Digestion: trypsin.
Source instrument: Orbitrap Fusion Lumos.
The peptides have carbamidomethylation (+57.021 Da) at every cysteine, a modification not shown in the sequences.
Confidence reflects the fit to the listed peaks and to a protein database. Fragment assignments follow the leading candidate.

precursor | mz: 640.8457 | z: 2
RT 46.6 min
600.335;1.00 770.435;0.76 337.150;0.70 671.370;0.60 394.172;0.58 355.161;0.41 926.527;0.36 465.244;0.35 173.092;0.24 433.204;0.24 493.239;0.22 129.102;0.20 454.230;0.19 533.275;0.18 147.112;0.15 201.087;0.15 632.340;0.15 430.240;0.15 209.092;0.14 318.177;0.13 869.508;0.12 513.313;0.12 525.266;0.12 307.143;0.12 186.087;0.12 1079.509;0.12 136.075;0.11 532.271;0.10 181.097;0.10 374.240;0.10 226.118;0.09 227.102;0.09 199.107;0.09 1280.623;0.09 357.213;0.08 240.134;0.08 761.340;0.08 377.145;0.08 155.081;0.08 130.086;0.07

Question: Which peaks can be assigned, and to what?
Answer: y1-H2O 129.10, y1-NH3 130.09, y1 147.11, internal-QG 186.09, a2 199.11, b2-H2O 209.09, internal-PQ 226.12, b2 227.10, b3-H2O 337.15, b3 355.16, y3-NH3 357.21, y3 374.24, b4-H2O 394.17, internal-PEQV 454.23, b5-H2O 493.24, y5 600.34, y6 671.37, y7 770.44, y8 869.51, y9 926.53

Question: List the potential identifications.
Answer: EPQGVVAPEQVK
Probability: 99%

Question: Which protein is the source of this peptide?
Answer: N-acetylneuraminate lyase (g.28549, A0A1B6EI50, Cuerna arida), residues 202 to 213 (not unique: other genes encoding it, 2).